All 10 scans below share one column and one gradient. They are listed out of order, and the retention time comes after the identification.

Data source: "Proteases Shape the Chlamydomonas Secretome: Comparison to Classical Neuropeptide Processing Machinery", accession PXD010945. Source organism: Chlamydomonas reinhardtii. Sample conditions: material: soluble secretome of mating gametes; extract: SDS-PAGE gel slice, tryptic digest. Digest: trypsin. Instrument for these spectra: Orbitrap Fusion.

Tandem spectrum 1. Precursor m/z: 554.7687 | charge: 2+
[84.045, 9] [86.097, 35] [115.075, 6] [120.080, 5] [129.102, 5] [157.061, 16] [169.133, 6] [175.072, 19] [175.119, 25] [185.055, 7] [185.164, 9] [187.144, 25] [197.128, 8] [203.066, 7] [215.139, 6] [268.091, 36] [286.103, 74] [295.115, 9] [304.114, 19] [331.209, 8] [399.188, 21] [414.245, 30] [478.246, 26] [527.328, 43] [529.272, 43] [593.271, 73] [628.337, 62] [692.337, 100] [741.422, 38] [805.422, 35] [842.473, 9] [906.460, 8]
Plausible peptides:
1. DSTLVDM[Oxidation]GVR 99%
Annotated peaks: y6+ (692.34) | b3-H2O+ (286.10) | y5+ (593.27) | y6-CH4SO+ (628.34) | y5-CH4SO+ (529.27) | y7-CH4SO+ (741.42) | y7+ (805.42) | L/I immonium (86.10) | y4-CH4SO+ (414.25) | y4+ (478.25) | internal TL-CO (187.14) | y1+ (175.12) | b4-H2O+ (399.19) | a2+ (175.07) | b3+ (304.11) | y8-CH4SO+ (842.47) | y3+ (331.21) | internal TL-H2O (197.13) | b2-H2O+ (185.06) | b2+ (203.07) | internal TL (215.14)
Elution time: 49.0 minutes

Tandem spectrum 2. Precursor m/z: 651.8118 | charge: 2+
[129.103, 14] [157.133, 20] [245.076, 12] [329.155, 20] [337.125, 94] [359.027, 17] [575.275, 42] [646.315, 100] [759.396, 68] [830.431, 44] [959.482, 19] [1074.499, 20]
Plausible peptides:
1. LDDEALAAEAER 99%
Annotated peaks: y6+ (646.32) | y7+ (759.40) | y8+ (830.43) | y5+ (575.28) | y10+ (1074.50) | y9+ (959.48) | internal DE (245.08)
Elution time: 65.5 minutes

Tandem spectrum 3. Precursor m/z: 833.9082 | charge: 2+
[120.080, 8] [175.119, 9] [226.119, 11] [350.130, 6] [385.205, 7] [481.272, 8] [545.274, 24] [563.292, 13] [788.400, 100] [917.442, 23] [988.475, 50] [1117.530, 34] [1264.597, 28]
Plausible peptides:
1. LSTTFEAEPQPQYR 99%
Annotated peaks: y6+ (788.40) | y8+ (988.48) | y9+ (1117.53) | y10+ (1264.60) | y7+ (917.44) | y4+ (563.29) | internal PQ (226.12) | y1+ (175.12) | F immonium (120.08) | b4-H2O+ (385.21)
Elution time: 71.1 minutes

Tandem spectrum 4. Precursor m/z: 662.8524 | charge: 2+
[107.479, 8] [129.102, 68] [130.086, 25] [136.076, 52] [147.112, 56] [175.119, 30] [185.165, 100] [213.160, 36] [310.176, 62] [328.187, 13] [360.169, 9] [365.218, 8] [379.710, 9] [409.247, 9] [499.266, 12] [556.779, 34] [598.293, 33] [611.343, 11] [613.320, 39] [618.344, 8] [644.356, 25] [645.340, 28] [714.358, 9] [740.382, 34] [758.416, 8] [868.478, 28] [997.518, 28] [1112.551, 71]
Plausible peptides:
1. VLDEKETTVYK 99%
Annotated peaks: a2+ (185.17) | y9+ (1112.55) | y1-H2O+ (129.10) | y2+ (310.18) | y1+ (147.11) | Y immonium (136.08) | y10++ (613.32) | b2+ (213.16) | y9++ (556.78) | y6+ (740.38) | y7+ (868.48) | y8+ (997.52) | y1-NH3+ (130.09) | b3+ (328.19) | y8++ (499.27) | y5+ (611.34) | b6+ (714.36) | y3+ (409.25)
Elution time: 44.8 minutes

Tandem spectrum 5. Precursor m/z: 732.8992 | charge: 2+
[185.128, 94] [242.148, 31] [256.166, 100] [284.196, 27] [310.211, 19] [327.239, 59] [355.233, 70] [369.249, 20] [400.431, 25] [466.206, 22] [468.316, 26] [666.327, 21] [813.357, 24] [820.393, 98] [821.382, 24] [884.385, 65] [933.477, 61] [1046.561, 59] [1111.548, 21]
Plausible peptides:
1. LAAVLLAM[Oxidation]SLGM[Oxidation]SR 99%
Annotated peaks: b3+ (256.17) | y8-CH4SO+ (820.39) | b2+ (185.13) | b4+ (355.23) | y8+ (884.39) | y9-CH4SO+ (933.48) | y10-CH4SO+ (1046.56) | a4+ (327.24) | internal AAV (242.15) | internal AVL (284.20) | b5+ (468.32) | y7+ (813.36) | y4+ (466.21) | y6+ (666.33)
Elution time: 105.5 minutes

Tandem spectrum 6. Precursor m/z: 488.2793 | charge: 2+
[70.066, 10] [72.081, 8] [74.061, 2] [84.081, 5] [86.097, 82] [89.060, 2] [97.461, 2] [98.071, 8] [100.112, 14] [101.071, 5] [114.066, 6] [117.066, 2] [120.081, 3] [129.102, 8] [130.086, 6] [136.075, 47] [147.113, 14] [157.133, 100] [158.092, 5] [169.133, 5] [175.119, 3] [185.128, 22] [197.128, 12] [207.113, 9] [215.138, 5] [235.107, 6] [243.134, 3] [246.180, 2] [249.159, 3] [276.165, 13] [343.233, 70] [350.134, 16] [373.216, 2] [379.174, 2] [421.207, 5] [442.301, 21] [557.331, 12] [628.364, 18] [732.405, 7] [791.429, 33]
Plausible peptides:
1. AIYADVPVK 99%
Annotated peaks: a2+ (157.13) | L/I immonium (86.10) | y3+ (343.23) | Y immonium (136.08) | y7+ (791.43) | b2+ (185.13) | y4+ (442.30) | y6+ (628.36) | internal YAD (350.13) | y1+ (147.11) | y5+ (557.33) | internal VP (197.13) | P immonium (70.07) | internal YA-CO (207.11) | V immonium (72.08) | y1-H2O+ (129.10) | internal YA (235.11) | y1-NH3+ (130.09) | internal VP-CO (169.13) | K-NH3 immonium (84.08) | y2+ (246.18)
Elution time: 64.9 minutes

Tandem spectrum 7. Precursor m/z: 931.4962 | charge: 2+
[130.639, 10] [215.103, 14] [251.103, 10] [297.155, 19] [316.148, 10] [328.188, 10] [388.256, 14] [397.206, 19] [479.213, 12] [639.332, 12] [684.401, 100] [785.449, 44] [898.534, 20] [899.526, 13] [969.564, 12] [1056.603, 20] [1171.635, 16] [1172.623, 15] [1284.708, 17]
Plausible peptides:
1. VDISYLDSALTPAQLQK 99%
Annotated peaks: y6+ (684.40) | y7+ (785.45) | y8+ (898.53) | y10+ (1056.60) | b4-H2O+ (397.21) | internal PAQ (297.16) | y12+ (1284.71) | y11+ (1171.64) | y3+ (388.26) | b2+ (215.10) | internal DISY (479.21) | y9+ (969.56) | internal DIS (316.15) | b3+ (328.19) | internal SY (251.10)
Elution time: 115.5 minutes

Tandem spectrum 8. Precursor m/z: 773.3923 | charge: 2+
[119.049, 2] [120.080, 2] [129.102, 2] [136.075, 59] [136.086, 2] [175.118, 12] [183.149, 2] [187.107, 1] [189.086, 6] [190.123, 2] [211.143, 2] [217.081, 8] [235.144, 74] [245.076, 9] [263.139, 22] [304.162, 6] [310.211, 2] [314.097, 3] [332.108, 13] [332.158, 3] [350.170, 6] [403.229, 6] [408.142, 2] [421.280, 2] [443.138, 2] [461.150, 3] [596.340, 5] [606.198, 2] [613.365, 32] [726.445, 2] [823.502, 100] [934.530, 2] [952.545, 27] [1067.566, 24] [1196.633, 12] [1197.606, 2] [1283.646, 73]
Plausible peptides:
1. YVSEDEPLPLVER 99%
Annotated peaks: y7+ (823.50) | a2+ (235.14) | y11+ (1283.65) | Y immonium (136.08) | y5+ (613.37) | y8+ (952.55) | y9+ (1067.57) | b2+ (263.14) | internal SED (332.11) | y1+ (175.12) | internal ED (245.08) | internal SE (217.08) | b3+ (350.17) | internal SE-CO (189.09) | y3+ (403.23) | y2+ (304.16) | y5-NH3+ (596.34) | internal SEDE (461.15) | internal SED-H2O (314.10) | b3-H2O+ (332.16) | y8-H2O+ (934.53) | internal PL-CO (183.15) | internal PLV (310.21) | y6+ (726.45) | internal PLPL (421.28) | internal PL (211.14) | internal VS (187.11)
Elution time: 89.1 minutes

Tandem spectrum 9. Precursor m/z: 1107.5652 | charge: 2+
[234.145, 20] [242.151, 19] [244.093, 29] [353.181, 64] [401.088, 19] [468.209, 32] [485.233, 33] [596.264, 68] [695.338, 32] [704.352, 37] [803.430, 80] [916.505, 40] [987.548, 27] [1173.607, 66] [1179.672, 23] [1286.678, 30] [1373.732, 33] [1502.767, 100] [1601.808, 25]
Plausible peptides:
1. QLQDQVESLDAALVQENVSK 99%
Annotated peaks: y14+ (1502.77) | y7+ (803.43) | b5-NH3+ (596.26) | y11+ (1173.61) | b3-NH3+ (353.18) | y8+ (916.51) | y6+ (704.35) | b4+ (485.23) | y13+ (1373.73) | b6-NH3+ (695.34) | b4-NH3+ (468.21) | y12+ (1286.68) | internal QD (244.09) | y9+ (987.55) | y15+ (1601.81) | y2+ (234.15) | b2+ (242.15)
Elution time: 110.1 minutes

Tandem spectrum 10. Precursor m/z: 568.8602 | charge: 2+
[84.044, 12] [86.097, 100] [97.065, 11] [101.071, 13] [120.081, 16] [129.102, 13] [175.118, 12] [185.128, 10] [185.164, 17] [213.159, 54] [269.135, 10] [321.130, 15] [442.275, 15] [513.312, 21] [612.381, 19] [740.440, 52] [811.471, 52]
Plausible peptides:
1. VLIAQVAPAVR 99%
Annotated peaks: L/I immonium (86.10) | b2+ (213.16) | y8+ (811.47) | y7+ (740.44) | y5+ (513.31) | y6+ (612.38) | a2+ (185.16) | y4+ (442.28) | Q immonium (101.07) | Q-NH3 immonium (84.04) | y1+ (175.12) | internal IA (185.13)
Elution time: 78.6 minutes